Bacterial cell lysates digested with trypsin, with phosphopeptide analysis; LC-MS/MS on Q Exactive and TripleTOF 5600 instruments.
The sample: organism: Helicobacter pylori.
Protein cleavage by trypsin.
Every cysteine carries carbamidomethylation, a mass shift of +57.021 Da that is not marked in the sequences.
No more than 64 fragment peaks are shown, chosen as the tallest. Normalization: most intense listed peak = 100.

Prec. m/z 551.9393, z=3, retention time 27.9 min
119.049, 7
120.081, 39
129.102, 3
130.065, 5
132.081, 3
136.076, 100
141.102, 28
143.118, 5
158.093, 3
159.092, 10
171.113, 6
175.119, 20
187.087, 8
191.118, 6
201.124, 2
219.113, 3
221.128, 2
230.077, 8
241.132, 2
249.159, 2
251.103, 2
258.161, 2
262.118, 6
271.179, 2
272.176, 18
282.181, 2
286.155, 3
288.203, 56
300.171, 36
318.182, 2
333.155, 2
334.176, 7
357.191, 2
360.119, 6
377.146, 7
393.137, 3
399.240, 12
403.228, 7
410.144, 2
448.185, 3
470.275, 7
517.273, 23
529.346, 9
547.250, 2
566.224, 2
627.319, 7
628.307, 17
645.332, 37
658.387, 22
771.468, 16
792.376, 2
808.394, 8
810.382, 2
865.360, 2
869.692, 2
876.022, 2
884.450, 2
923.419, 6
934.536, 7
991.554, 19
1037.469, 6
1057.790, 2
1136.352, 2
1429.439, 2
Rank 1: LWVAFNDYQNDLR
Estimated confidence: confident
Molecular formula: C76H108N20O22
Mass error: +0.8 ppm
Bonds covered: 11 of 12
Protein match: Isoleucine--tRNA ligase (ileS, P56456)
Residues: 635-647
Neutral mass: 1652.796 Da
Stretches of unproven order: L1-W2
Peaks accounted for:
175.12: y1
288.20: y2
403.23: y3
517.27: y4
645.33: y5
808.39: y6
923.42: y7
1037.47: y8
300.17: b2
399.24: b3
470.28: b4
158.09: y1-17
271.18: y2-17
627.32: y5-18
628.31: y5-17
272.18: a2
143.12: VA-28 internal
171.11: VA internal
191.12: AF-28 internal
219.11: AF internal
230.08: ND internal
258.16: WV-28 internal
262.12: FN internal
286.16: WV internal
318.18: VAF internal
333.16: AFN internal
357.19: WVA internal
377.15: FND internal
448.19: AFND internal
120.08: imm(F)
136.08: imm(Y)
159.09: imm(W)